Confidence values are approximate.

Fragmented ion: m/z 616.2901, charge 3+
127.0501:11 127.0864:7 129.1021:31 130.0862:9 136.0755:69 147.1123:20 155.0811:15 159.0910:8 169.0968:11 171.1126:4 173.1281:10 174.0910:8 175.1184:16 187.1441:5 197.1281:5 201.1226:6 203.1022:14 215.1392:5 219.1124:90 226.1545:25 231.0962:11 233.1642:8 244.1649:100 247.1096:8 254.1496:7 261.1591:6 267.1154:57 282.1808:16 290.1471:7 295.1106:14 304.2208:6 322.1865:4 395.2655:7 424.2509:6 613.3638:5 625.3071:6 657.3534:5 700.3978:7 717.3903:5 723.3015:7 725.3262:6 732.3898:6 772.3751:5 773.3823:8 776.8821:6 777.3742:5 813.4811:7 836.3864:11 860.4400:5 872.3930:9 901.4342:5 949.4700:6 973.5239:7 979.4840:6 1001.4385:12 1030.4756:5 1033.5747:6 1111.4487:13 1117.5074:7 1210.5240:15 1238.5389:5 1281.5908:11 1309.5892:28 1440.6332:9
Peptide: YMAC[Carboxymethyl]C[Carboxymethyl]LLYRGDVVPK
ID confidence: low
Observed mass: 1845.848 Da
What each peak is: 129.1021 is y1-H2O; 130.0862 is y1-NH3; 136.0755 is imm Y; 147.1123 is y1; 226.1545 is y2-H2O; 244.1649 is y2; 267.1154 is a2; 295.1106 is b2; 776.8821 is y13²⁺

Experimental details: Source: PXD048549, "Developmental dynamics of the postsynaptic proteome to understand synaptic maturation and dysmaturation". Organisms in this study: Callithrix jacchus and Mus musculus. Proteins were proteolysed with trypsin. MS2 spectra: HCD, acquired on Q Exactive HF-X.